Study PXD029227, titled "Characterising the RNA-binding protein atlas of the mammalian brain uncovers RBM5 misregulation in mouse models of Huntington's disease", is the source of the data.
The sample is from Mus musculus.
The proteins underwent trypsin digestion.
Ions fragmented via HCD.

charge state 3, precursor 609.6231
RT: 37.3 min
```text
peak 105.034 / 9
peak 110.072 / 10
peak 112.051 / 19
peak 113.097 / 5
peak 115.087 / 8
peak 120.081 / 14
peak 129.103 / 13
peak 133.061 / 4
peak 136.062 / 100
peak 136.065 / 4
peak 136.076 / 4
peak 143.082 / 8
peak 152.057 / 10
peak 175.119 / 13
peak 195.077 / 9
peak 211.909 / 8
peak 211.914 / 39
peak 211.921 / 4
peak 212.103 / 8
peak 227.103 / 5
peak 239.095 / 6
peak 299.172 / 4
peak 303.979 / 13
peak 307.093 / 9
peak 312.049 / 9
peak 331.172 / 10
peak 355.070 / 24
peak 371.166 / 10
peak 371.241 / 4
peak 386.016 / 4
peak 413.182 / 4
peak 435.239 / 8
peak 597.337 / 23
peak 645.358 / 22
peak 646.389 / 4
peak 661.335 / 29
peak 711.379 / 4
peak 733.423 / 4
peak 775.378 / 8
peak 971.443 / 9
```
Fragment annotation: {"y1+ +R": 175.119, "y3+ +LM[Oxidation]": 435.239, "y5+ +PE": 661.335, "y5++": 331.172, "y6+ +N": 775.378, "b2+ +NP": 212.103, "b7++": 413.182, "y3-CH4SO+": 371.241, "y5-CH4SO+": 597.337, "y5-CH4SO++": 299.172, "y6-CH4SO+": 711.379, "b2-NH3+": 195.077, "imm H": 110.072}
Best hit: NPEISHM[Oxidation]LNNPELM[Oxidation]R
Confidence in the match: 90%
Modified residues: oxidation on M7 and oxidation on M14 | Elemental formula: C75H123N23O26S2 | Monoisotopic mass: 1825.8451 Da | Precursor mass error: +1.3 ppm | Bond coverage: 6 of 14 | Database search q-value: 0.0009 | Protein's organism: Mus musculus | Precursor neutral mass: 1825.847 Da